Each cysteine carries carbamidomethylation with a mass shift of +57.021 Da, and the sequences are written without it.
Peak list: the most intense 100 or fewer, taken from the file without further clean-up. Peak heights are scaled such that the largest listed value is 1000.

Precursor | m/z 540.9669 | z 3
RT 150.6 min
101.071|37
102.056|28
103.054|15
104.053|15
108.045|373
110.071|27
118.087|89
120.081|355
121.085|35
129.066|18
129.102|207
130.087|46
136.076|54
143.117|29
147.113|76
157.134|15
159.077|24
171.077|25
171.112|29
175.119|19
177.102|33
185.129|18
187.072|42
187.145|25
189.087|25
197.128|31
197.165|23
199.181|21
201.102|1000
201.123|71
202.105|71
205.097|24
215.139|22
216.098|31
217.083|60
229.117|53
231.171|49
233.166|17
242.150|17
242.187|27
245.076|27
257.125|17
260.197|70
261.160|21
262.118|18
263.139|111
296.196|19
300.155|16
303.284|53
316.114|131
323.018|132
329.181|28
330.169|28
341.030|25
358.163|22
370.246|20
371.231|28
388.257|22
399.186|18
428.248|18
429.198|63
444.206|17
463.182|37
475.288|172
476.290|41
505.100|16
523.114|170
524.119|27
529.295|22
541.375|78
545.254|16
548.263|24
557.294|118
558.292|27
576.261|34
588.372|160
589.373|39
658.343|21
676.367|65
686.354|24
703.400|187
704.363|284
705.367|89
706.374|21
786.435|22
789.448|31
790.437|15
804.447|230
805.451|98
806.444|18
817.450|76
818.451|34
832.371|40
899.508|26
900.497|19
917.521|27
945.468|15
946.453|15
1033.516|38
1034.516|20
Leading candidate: KIGEEFLTDLSQLK (almost certain, 99%)
Modifications: none
Elemental formula: C73H121N17O24
Calculated mass: 1619.8770 Da
Precursor mass error: +1.1 ppm
Matched intensity: 48%
Bond coverage: 11 of 13
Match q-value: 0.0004
Source protein: Glycogen phosphorylase, brain form (PYGB, P11216)
Position in protein: 507-520
Organism: Homo sapiens
Neutral mass: 1619.879 Da
Residues whose order the peaks leave open: K1-I2, G3-E4
What each peak is: 101.071 = imm Q, 102.056 = imm E, 120.081 = imm F, 121.085 = imm F iso1, 129.102 = y1-H2O, 130.087 = y1-NH3, 147.113 = y1, 242.187 = b2, 260.197 = y2, 300.155 = internal-IGE, 316.114 = internal-GEE, 329.181 = internal-LSQ, 330.169 = internal-LTD, 370.246 = y3-H2O, 371.231 = y3-NH3, 388.257 = y3, 428.248 = b4, 429.198 = internal-IGEE, 444.206 = internal-DLSQ, 463.182 = internal-GEEF, 475.288 = y4, 476.290 = y4 iso1, 529.295 = a5, 557.294 = b5, 588.372 = y5, 589.373 = y5 iso1, 676.367 = a6, 686.354 = b6-H2O, 703.400 = y6, 704.363 = b6, 705.367 = b6 iso1, 706.374 = b6 iso2, 786.435 = y7-H2O, 789.448 = a7, 804.447 = y7, 805.451 = y7 iso1, 817.450 = b7, 818.451 = b7 iso1, 899.508 = y8-H2O, 917.521 = y8, 1033.516 = b9, 1034.516 = b9 iso1

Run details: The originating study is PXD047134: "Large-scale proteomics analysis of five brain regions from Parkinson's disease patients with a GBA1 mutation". Sample: Homo sapiens. Recorded for this sample: material: brain tissue; clinical group: idiopathic Parkinson's disease. Proteins were subjected to digestion with trypsin. The instrument in this experiment was Q Exactive HF; ions were fragmented by HCD.